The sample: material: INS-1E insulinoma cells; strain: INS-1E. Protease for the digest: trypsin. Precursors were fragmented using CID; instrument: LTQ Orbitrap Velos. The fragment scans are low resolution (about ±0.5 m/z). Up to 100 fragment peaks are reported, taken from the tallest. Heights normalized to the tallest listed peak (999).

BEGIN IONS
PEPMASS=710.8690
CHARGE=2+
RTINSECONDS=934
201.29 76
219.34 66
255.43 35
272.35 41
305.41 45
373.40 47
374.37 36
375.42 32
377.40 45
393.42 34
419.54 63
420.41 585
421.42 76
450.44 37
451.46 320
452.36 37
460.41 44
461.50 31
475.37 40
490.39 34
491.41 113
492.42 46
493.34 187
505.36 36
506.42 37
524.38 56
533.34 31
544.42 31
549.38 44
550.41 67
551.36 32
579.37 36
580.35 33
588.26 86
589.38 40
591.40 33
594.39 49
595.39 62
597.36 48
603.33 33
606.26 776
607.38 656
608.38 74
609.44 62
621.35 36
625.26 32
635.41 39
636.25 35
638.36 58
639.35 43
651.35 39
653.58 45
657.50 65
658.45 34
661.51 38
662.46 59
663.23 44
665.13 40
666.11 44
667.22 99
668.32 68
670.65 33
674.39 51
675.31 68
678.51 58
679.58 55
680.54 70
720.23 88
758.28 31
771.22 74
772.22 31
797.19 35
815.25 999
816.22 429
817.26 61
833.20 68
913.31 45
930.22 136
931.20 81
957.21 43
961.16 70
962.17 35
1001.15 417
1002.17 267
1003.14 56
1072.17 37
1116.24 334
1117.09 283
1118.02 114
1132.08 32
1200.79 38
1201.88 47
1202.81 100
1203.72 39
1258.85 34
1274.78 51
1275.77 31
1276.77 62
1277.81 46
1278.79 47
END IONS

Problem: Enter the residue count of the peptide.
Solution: Peptide length = 11 residues.

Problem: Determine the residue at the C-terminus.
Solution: R, arginine.

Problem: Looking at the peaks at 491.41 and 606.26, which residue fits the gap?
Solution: The step is 114.85; aspartate (D) has residue mass 115.03 and matches it.

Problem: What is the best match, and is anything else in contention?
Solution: {"[+304.2054]-DADGGLQSTPR": "99%"}

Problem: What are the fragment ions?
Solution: 758.28 y7+, 815.25 y8+, 930.22 y9+, 1001.15 y10+, 420.41 b1+, 491.41 b2+, 606.26 b3+, 720.23 b5+, 833.20 b6+, 913.31 y9-NH3+, 588.26 y5+ or b3-H2O+, 421.42 b1+ isotope, 492.42 b2+ isotope, 816.22 y8+ isotope, 931.20 y9+ isotope, 1002.17 y10+ isotope

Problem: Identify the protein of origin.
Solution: Voltage-gated inwardly rectifying potassium channel KCNH6 (Kcnh6, O54853, Rattus norvegicus), residues 716 to 726.

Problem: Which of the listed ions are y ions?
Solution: y7, y8, y9 and y10.